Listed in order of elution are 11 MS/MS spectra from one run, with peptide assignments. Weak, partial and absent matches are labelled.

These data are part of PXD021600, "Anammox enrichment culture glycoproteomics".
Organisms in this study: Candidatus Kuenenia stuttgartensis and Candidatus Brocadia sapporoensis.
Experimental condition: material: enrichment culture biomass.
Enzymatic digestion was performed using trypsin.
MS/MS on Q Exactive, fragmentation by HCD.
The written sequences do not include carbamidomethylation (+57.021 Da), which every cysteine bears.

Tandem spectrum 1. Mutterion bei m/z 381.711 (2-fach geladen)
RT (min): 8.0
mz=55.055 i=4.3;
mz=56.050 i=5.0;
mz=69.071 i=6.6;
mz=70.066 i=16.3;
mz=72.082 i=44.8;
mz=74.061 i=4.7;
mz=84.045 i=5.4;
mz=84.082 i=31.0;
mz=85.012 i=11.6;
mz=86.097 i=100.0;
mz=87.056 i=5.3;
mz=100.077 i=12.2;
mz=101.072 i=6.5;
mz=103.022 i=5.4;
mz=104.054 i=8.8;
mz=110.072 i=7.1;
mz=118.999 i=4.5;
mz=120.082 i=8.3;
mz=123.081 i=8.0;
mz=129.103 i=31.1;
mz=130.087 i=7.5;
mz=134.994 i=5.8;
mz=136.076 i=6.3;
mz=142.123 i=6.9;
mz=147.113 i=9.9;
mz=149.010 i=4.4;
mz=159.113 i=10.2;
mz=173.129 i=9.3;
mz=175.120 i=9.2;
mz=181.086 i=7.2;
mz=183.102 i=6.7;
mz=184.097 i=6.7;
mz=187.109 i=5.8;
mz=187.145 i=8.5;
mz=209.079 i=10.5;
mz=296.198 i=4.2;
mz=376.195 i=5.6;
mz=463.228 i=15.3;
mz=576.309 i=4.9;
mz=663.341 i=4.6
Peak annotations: 175.120 y1 +R, 376.195 y4 +GSG, 463.228 y5 +S, 576.309 y6 +I, 663.341 y7 +S, 187.109 b2 +VS, 159.113 a2, 72.082 imm(V), 86.097 imm(L/I)
Plausible peptides:
  VSISGSGR [99%]
Share of listed intensity explained: 42%

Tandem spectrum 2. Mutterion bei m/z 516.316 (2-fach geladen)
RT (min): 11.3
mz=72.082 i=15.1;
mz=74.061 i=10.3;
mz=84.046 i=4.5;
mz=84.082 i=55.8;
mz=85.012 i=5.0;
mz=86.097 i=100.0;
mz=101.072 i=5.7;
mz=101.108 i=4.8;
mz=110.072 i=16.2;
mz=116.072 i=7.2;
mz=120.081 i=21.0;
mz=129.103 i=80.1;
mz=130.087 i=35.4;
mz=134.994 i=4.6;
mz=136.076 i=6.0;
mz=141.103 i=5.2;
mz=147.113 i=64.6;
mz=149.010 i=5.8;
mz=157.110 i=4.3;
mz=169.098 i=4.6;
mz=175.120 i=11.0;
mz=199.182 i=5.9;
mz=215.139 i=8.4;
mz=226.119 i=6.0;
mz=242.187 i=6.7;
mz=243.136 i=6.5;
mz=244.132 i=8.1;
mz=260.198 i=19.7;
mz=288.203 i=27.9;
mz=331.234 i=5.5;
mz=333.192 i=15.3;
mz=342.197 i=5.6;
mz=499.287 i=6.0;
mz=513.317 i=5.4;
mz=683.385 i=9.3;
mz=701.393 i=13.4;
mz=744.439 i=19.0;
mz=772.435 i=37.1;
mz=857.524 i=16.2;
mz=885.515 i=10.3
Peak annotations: 147.113 y1 +K, 260.198 y2 +L, 331.234 y3 +A, 513.317 b5, 701.393 b7 +ST, 772.435 b8 +A, 885.515 b9 +L, 129.103 y1-H2O, 130.087 y1-NH3, 242.187 y2-H2O, 683.385 b7-H2O, 342.197 b7-H2O 2+, 744.439 a8, 857.524 a9, 226.119 internal-ATA-H2O, 244.132 internal-ATA, 74.061 imm(T), 84.082 imm(K-NH3), 86.097 imm(L/I), 101.108 imm(K)
Plausible peptides:
  RIATASTALK [90%]
Share of listed intensity explained: 73%

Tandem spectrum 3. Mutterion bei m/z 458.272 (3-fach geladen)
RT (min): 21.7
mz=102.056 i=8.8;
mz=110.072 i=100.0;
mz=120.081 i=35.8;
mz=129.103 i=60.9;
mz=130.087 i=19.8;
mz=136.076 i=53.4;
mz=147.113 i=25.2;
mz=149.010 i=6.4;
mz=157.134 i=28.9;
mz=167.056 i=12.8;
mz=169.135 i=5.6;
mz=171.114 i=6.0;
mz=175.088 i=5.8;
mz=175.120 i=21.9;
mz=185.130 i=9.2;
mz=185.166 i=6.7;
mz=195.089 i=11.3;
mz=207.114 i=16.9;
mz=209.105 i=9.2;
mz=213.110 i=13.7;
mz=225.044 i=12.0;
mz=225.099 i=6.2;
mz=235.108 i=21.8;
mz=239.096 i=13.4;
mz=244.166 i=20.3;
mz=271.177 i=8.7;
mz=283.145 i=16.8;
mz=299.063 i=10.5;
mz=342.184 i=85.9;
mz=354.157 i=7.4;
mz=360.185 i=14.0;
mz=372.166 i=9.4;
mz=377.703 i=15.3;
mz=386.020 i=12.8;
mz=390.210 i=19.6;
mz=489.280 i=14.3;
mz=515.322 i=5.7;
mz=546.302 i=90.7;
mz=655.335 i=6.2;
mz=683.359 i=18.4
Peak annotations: 147.113 y1 +K, 515.322 y5, 129.103 y1-H2O, 130.087 y1-NH3, 102.056 imm(E), 120.081 imm(F)
Plausible peptides:
  TFRKEPVSPALK [60%]
  another sequence or form [40%]

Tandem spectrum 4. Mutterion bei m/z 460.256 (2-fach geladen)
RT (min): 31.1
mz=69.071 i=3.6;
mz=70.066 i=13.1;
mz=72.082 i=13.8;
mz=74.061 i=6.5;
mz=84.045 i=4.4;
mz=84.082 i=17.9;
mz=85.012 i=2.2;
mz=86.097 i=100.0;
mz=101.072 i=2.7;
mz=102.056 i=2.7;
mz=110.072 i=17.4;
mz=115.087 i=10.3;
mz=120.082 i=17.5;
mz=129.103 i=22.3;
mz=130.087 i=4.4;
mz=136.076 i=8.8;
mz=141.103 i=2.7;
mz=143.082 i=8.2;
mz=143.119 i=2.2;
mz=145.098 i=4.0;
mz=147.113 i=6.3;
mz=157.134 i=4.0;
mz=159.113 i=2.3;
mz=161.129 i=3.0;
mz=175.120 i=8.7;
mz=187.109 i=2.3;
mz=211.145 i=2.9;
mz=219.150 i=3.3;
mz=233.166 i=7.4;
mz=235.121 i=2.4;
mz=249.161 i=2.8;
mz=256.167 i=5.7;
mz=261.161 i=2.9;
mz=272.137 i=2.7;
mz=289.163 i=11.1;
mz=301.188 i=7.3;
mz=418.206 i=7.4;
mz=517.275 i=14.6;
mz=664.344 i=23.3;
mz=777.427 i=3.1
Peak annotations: 175.120 y1 +R, 289.163 y2 +N, 418.206 y3 +E, 517.275 y4 +V, 664.344 y5 +F, 777.427 y6 +I, 143.082 b2 +AA, 256.167 b3 +I, 272.137 y2-NH3, 115.087 a2, 233.166 internal-IF-CO, 261.161 internal-IF, 72.082 imm(V), 84.045 imm(E-H2O), 86.097 imm(L/I), 102.056 imm(E), 120.082 imm(F)
Plausible peptides:
  AAIFVENR [99%]
Share of listed intensity explained: 63%

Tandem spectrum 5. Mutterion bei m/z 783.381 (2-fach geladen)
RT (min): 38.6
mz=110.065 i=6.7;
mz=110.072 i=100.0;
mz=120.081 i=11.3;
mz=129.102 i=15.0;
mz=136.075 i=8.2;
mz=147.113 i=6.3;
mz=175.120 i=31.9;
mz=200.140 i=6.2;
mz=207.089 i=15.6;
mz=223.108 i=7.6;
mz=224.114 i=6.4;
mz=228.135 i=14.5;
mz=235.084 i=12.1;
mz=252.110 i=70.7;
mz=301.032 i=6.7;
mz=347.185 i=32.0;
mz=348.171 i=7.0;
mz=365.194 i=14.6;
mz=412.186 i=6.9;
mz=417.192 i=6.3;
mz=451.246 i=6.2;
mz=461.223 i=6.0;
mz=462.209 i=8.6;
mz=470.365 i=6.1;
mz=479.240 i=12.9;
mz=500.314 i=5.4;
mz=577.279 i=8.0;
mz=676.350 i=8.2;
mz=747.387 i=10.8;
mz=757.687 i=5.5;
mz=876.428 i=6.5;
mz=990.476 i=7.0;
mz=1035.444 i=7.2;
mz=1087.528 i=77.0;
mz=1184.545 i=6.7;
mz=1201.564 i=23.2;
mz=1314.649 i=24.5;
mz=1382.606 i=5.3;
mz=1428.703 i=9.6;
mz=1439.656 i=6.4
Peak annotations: 175.120 y1 +R, 577.279 y5, 676.350 y6 +V, 747.387 y7 +A, 876.428 y8 +E, 990.476 y9 +N, 1087.528 y10 +P, 1201.564 y11 +N, 1314.649 y12 +L, 1428.703 y13 +N, 252.110 b2 +HN, 365.194 b3 +L, 479.240 b4 +N, 1184.545 y11-NH3, 235.084 b2-NH3, 347.185 b3-H2O, 348.171 b3-NH3, 461.223 b4-H2O, 462.209 b4-NH3, 224.114 a2, 451.246 a4, 200.140 internal-NL-CO, 228.135 internal-NL, 412.186 internal-PNEA, 110.072 imm(H)
Plausible peptides:
  HNLNPNEAVMVGDR [99%]
Share of listed intensity explained: 81%

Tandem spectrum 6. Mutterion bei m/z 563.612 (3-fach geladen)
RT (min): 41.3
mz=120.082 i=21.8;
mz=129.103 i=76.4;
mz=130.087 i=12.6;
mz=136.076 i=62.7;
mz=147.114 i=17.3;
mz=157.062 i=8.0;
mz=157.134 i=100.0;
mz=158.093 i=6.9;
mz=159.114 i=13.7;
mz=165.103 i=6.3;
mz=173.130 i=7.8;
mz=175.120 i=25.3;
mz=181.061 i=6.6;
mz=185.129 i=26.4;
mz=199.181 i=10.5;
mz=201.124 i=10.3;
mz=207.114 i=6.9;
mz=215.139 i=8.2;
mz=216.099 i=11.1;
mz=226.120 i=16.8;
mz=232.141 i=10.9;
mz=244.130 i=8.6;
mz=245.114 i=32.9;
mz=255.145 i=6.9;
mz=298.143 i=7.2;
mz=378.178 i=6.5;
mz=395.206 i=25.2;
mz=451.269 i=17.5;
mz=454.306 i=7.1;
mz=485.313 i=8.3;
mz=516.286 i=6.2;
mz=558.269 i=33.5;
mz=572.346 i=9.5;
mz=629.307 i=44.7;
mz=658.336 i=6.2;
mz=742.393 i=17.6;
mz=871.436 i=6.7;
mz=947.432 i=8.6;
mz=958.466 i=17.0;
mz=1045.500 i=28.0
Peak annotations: 175.120 y1 +R, 232.141 y2 +G, 395.206 y3 +Y, 558.269 y4 +Y, 629.307 y5 +A, 742.393 y6 +I, 871.436 y7 +E, 958.466 y8 +S, 1045.500 y9 +S, 185.129 b2 +AI, 947.432 b9, 158.093 y1-NH3, 378.178 y3-NH3, 157.134 a2, 244.130 internal-DK, 136.076 imm(Y)
Plausible peptides:
  AIESDKSSEIAYYGR [99%]
Share of listed intensity explained: 56%

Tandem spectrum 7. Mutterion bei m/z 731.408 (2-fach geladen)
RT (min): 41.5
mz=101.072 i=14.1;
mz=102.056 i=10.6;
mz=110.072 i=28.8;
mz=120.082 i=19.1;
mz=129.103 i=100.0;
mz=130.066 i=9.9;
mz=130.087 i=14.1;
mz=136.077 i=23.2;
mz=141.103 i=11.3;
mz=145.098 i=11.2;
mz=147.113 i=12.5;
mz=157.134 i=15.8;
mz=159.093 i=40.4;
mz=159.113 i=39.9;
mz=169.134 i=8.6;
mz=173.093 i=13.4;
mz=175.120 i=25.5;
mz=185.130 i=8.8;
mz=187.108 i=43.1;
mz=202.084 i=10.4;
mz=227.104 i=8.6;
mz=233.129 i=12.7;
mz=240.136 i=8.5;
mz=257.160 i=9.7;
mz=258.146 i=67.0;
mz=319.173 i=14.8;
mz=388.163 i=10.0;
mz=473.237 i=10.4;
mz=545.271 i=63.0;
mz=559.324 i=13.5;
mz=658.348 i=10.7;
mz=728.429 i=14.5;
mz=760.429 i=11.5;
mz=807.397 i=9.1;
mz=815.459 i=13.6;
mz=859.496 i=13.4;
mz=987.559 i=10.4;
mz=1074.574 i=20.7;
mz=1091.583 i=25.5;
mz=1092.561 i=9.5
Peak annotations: 147.113 y1 +K, 728.429 y6, 815.459 y7 +S, 1091.583 y9 +FE, 187.108 b2 +SV, 258.146 b3 +A, 658.348 b12 2+, 129.103 y1-H2O, 130.087 y1-NH3, 240.136 b3-H2O, 159.113 a2, 101.072 imm(Q), 102.056 imm(E), 120.082 imm(F)
Plausible peptides:
  SVAIFESPEVQKK [99%]
Share of listed intensity explained: 48%

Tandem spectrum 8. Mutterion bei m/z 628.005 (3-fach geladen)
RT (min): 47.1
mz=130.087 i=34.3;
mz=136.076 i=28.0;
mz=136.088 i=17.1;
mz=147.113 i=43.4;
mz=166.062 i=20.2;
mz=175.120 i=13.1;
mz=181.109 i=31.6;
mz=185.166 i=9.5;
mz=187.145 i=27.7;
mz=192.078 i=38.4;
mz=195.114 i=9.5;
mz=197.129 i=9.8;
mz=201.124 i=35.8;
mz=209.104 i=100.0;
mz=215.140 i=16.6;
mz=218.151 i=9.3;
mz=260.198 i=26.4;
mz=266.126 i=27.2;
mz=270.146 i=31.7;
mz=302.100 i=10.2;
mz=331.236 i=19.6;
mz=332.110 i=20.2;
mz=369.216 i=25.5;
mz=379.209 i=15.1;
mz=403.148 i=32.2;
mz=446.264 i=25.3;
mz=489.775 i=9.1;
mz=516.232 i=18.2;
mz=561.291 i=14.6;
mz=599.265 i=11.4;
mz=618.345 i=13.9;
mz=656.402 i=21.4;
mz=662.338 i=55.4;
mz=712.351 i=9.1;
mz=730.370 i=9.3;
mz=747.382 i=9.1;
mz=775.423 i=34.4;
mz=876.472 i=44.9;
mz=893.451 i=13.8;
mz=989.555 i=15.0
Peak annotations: 147.113 y1 +K, 260.198 y2 +I, 331.236 y3 +A, 446.264 y4 +D, 561.291 y5 +D, 662.338 y6 +T, 775.423 y7 +I, 876.472 y8 +T, 989.555 y9 +L, 209.104 b2 +AH, 266.126 b3 +G, 379.209 b4 +L, 893.451 b8, 130.087 y1-NH3, 618.345 b6-H2O, 747.382 b7-H2O, 181.109 a2, 187.145 internal-LT-CO, 197.129 internal-LT-H2O, 215.140 internal-LT, 302.100 internal-DDA, 332.110 internal-TDD, 403.148 internal-TDDA
Plausible peptides:
  AHGLKEEQLTITDDAIK [99%]
Share of listed intensity explained: 67%

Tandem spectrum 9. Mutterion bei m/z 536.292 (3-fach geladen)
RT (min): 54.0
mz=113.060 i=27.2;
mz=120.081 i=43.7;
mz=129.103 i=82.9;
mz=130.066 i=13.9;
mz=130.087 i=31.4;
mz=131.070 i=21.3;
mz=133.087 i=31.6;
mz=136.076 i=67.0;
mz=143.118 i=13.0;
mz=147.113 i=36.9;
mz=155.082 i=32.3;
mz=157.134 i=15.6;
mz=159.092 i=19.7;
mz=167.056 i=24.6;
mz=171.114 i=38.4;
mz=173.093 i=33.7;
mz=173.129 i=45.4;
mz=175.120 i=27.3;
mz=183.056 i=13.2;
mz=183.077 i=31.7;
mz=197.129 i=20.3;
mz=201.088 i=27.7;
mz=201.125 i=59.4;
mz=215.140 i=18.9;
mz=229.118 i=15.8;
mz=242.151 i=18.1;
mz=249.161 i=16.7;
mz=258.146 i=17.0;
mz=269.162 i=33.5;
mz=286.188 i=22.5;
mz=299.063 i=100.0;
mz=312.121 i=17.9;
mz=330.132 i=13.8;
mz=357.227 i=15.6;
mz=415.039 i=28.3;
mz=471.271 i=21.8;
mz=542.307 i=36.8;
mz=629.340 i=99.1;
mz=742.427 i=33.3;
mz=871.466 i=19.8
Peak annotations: 147.113 y1 +K, 171.114 b2 +IG, 242.151 b3 +A, 129.103 y1-H2O, 130.087 y1-NH3, 143.118 a2
Plausible peptides:
  IGAIDVGHLNADNAVK [60%]
  another sequence or form [40%]

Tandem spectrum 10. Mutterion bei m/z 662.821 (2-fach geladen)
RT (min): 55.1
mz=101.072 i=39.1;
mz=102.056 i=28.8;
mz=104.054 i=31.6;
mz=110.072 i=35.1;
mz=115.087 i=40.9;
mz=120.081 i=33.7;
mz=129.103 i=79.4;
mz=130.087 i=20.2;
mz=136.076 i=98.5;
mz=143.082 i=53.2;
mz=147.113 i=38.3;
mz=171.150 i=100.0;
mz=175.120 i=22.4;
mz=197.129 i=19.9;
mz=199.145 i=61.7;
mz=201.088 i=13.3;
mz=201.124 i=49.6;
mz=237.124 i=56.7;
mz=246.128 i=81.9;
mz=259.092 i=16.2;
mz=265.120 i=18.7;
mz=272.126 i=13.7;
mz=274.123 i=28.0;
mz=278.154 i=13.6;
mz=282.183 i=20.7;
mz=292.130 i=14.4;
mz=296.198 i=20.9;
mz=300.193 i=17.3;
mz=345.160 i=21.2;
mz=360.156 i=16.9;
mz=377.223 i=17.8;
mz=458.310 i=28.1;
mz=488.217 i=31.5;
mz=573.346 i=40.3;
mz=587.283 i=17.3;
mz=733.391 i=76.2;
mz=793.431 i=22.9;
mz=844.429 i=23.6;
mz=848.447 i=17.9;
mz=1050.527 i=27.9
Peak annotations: 147.113 y1 +K, 278.154 y2 +M, 377.223 y3 +V, 573.346 y5 +PV, 793.431 y7 +GY, 143.082 b2 +AA, 272.126 b3 +E, 129.103 y1-H2O, 130.087 y1-NH3, 115.087 a2, 296.198 internal-PVV, 102.056 imm(E), 104.054 imm(M), 136.076 imm(Y)
Plausible peptides:
  AAEEMGYPVVMK [99%]
Share of listed intensity explained: 37%

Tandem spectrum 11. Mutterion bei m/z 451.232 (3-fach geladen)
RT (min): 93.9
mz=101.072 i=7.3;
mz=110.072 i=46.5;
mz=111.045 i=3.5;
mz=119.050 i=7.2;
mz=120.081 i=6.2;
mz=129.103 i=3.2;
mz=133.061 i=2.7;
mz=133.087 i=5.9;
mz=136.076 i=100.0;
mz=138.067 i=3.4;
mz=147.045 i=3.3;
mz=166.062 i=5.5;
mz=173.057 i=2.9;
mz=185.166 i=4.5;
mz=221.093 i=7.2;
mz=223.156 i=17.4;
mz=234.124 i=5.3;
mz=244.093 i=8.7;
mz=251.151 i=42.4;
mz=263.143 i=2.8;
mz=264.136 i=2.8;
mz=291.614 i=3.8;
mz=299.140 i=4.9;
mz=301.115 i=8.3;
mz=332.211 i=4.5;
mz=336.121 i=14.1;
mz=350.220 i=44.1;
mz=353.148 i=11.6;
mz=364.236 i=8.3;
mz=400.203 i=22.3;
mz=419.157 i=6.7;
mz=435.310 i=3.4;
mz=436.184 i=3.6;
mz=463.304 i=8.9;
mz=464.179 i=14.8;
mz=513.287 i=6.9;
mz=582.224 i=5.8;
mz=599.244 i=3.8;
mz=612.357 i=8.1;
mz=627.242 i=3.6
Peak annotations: 263.143 y2 +LM, 400.203 y3 +H, 513.287 y4 +L, 612.357 y5 +V, 221.093 b2 +YG, 336.121 b3 +D, 464.179 b4 +Q, 627.242 b5 +Y, 436.184 a4, 599.244 a5, 173.057 internal-GD, 223.156 internal-LH-CO, 244.093 internal-DQ, 251.151 internal-LH, 301.115 internal-GDQ, 350.220 internal-VLH, 364.236 internal-LHL, 463.304 internal-IVLH, 101.072 imm(Q), 110.072 imm(H), 136.076 imm(Y)
Plausible peptides:
  YGDQYIVLHLM [99%]
Share of listed intensity explained: 80%